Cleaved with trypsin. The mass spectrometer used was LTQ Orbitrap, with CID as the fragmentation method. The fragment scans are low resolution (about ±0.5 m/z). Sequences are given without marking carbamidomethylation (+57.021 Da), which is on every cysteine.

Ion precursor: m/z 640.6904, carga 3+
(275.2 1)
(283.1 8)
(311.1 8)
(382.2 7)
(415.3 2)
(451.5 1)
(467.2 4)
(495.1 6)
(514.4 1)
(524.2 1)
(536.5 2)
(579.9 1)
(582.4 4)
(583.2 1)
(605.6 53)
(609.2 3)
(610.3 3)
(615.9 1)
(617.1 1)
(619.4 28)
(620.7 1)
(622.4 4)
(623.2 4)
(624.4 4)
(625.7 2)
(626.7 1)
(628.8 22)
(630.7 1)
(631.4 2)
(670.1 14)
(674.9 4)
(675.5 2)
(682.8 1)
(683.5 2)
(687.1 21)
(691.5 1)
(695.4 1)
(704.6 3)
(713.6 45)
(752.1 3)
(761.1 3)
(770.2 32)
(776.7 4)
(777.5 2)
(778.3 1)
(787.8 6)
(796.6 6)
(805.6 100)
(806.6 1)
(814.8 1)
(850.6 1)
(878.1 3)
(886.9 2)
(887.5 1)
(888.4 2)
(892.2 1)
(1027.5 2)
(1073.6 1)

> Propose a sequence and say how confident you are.
1) FYALSTPLPTPITNEKK 0.99

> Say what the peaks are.
- y15(2+), 805.6
- y13(2+), 713.6
- y14(2+), 770.2
- y5, 619.4
- y12(2+), 670.1
- a2, 283.1
- b3, 382.2
- y15-18(2+), 796.6
- b5, 582.4
- y14-18(2+), 761.1
- y13-18(2+), 704.6
- y16-18(2+), 878.1
- y9, 1027.5

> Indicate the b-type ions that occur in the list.
b3 and b5.

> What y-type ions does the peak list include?
y5, y9, y12, y13, y14 and y15.

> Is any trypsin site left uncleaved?
Missed after K16; count 1.